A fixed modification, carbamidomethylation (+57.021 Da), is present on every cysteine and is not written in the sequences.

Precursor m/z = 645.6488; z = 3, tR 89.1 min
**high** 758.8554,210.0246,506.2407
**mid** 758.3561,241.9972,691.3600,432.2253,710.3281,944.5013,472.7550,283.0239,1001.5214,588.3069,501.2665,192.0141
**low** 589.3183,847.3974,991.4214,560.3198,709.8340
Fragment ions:
| m/z | ion |
|---|---|
| 432.2253 | y4 |
| 560.3198 | y5 +K |
| 691.3600 | y6 +M |
| 944.5013 | y9 +PGV |
| 472.7550 | y9++ |
| 1001.5214 | y10 +G |
| 501.2665 | y10++ |
| 991.4214 | b9 |
Best candidate: KLDVCTGCGPGVMKGPMK, 90%
PTMs: only the fixed ones
Monoisotopic mass: 1933.9246 Da
Precursor mass error: -0.0 ppm
Share of listed intensity explained: 26%
Backbone bonds with an ion: 5 of 17
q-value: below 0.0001
Source protein: AMP nucleosidase (PP_3662, Q88GQ6)
Location: 180-197

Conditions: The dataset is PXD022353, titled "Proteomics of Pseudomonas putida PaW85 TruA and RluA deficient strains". Organism of origin: Pseudomonas putida KT2440. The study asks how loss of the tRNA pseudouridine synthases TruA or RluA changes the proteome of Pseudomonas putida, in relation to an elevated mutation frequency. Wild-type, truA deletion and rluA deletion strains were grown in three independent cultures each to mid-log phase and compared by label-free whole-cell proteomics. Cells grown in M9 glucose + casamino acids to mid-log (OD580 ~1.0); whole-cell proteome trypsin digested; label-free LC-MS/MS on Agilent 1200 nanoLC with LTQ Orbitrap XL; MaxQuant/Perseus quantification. Protease: trypsin. The peptides were measured on LTQ Orbitrap XL.